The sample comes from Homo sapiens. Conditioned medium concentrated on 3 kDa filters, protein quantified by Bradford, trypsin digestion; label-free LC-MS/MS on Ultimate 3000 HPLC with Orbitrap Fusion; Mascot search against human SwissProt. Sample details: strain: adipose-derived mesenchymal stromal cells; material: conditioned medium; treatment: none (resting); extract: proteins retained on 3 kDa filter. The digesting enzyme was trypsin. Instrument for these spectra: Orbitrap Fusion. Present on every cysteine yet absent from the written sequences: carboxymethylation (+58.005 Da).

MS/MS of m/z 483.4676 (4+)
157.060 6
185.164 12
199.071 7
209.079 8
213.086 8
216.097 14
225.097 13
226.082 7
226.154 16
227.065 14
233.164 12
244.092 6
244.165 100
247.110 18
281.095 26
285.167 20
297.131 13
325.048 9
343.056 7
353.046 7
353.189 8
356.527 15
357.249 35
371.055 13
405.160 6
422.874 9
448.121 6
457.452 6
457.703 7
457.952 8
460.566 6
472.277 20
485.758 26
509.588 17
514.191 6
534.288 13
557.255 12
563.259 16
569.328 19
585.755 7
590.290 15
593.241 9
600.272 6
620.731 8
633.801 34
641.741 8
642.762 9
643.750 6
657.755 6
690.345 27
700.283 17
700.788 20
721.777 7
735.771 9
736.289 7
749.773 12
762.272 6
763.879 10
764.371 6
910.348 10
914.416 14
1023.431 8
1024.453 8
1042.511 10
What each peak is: [(244.165, "y2"), (357.249, "y3"), (472.277, "y4"), (569.328, "y5"), (285.167, "y5(2+)"), (914.416, "y8"), (457.703, "y8(2+)"), (1042.511, "y9"), (590.290, "y10(2+)"), (633.801, "y11(2+)"), (422.874, "y11(3+)"), (690.345, "y12(2+)"), (460.566, "y12(3+)"), (763.879, "y13(2+)"), (509.588, "y13(3+)"), (563.259, "y14(3+)"), (244.092, "b2"), (226.154, "y2-18"), (226.082, "b2-18"), (227.065, "b2-17"), (721.777, "b12-17(2+)"), (216.097, "a2"), (213.086, "internal S(+27.99)P"), (225.097, "internal SH")]
Peptide matches:
* NECFLSHKDDS(+27.99)PDLPK [0.80]
* NECFLSHK(+27.99)DDSPDLPK [0.05]
* something else [0.15]
Protein: Albumin (ALB, P02769) | Organism: Bos taurus | Neutral mass: 1929.841 Da